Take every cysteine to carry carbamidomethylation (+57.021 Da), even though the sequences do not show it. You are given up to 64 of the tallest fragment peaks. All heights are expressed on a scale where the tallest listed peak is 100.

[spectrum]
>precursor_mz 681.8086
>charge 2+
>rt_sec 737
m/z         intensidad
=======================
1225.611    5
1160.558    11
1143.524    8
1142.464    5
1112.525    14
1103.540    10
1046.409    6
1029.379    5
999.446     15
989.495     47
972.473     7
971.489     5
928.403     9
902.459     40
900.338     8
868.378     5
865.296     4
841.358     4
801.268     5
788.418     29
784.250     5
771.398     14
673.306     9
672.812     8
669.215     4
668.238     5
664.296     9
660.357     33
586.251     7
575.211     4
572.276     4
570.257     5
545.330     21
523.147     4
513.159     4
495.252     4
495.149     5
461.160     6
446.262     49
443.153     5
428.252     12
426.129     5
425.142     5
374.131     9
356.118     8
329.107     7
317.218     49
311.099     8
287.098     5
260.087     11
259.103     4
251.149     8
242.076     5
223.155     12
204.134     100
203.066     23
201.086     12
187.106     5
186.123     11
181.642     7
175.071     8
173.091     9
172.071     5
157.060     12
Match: SDGNSNQDVEIGK
Certainty: 99%
Calculated mass: 1361.6059 Da
Cleavages seen: 10 of 12
Protein match: Vacuolar transporter chaperone 3 complex subunit 3 (VTC3, Q02725)
Taxon: Saccharomyces cerevisiae
Measured neutral mass: 1361.603 Da
Labelled peaks: 204.13 y2 | 446.26 y4 | 317.22 y3 | 989.50 y9 | 902.46 y8 | 660.36 y6 | 788.42 y7 | 203.07 b2 | 545.33 y5 | 771.40 y7-NH3 | 428.25 y4-H2O | 260.09 b3 | 1160.56 y11 | 186.12 y2-H2O | 1103.54 y10 | 673.31 precursor-NH3++ | 374.13 b4 | 900.34 b9-NH3 | 672.81 precursor-H2O++ | 356.12 b4-H2O | 1143.52 y11-NH3 | 175.07 a2 | 972.47 y9-NH3 | 1046.41 b10 | 461.16 b5 | 443.15 b5-H2O | 172.07 internal GN | 242.08 b3-H2O | 187.11 y2-NH3 | 1142.46 b11-NH3 | 1029.38 b10-NH3 | 801.27 b8-NH3 | 287.10 internal DGN | 971.49 y9-H2O | 575.21 b6 | 259.10 internal GNS | 495.25 y9++ | 572.28 y11-NH3++

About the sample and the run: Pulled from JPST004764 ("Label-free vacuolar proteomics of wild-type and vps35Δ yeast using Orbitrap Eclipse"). The sample material stems from Saccharomyces cerevisiae. Experimental condition: strain: BY4741; material: isolated vacuoles; genotype: vps35 deletion; time: stationary phase. The digest was prepared with trypsin. The instrument was Orbitrap Eclipse, and the fragmentation method was HCD.